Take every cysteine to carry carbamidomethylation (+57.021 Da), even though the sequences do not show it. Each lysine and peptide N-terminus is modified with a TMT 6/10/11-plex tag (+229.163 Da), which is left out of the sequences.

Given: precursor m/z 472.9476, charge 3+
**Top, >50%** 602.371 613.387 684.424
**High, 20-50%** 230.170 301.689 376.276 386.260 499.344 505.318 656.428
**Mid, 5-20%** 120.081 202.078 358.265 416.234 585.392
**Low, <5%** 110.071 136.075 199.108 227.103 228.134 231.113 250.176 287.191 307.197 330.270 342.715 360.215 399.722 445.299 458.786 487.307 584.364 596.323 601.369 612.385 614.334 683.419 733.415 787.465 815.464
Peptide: GVLNAMPEK
Probability correct: 99%
Alternative assignments: none in contention
Formula: C57[13C]8H111N13[15N]2O17S
Precursor mass error: -0.2 ppm
Matched intensity: 87%
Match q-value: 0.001
Measured neutral mass: 1415.821 Da
Specificity: one end was not made by the enzyme
Order not shown by the fragments: none
Identified fragments: 376.276 = y1, 505.318 = y2, 602.371 = y3, 301.689 = y3++, 733.415 = y4, 287.191 = b1, 386.260 = b2, 499.344 = b3, 613.387 = b4, 684.424 = b5, 815.464 = b6, 487.307 = y2-H2O, 584.364 = y3-H2O, 358.265 = a2, 585.392 = a4, 656.428 = a5, 787.465 = a6, 199.108 = int(PE-CO), 227.103 = int(PE), 228.134 = int(LN), 230.170 = tag ion

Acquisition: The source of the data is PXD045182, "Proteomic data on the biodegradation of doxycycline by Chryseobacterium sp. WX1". Sample organism: Chryseobacterium sp. P567. The sample: strain: WX1; material: cells; time: 24 h; medium: doxycycline degradation medium. Digestion was done with trypsin. How were the spectra acquired? On Orbitrap Exploris 480, using HCD.